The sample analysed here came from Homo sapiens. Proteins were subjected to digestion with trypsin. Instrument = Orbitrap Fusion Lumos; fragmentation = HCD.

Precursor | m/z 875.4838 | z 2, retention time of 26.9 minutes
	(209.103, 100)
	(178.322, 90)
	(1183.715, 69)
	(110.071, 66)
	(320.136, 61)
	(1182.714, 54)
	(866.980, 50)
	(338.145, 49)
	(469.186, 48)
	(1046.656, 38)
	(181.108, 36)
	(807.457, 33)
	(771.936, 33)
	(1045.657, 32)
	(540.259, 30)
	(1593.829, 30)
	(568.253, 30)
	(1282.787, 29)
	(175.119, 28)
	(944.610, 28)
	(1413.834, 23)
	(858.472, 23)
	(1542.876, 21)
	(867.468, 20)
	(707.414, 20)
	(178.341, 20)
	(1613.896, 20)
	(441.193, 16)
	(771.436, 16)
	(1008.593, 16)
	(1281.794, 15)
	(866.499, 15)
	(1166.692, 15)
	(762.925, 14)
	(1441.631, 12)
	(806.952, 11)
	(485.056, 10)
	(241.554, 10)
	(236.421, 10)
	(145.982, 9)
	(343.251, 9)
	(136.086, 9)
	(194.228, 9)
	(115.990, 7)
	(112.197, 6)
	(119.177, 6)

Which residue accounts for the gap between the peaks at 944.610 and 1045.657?
gap=101.047; residue=threonine (T); residue mass=101.048

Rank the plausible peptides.
#1 HAEMVHTGLK[+229.1629]LER (99%)

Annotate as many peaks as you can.
209.103 is b2, 1183.715 is y8 13C, 110.071 is imm. H, 320.136 is b3-18, 1182.714 is y8, 338.145 is b3, 469.186 is b4, 1046.656 is y7 13C, 181.108 is a2, 1045.657 is y7, 540.259 is a5, 568.253 is b5, 175.119 is y1, 944.610 is y6, 441.193 is a4, 771.436 is y11^2, 762.925 is y11-17^2, 806.952 is y12^2

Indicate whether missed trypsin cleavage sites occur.
n = 1; after K10.

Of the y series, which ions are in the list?
y1, y6, y7, y8, y11 and y12.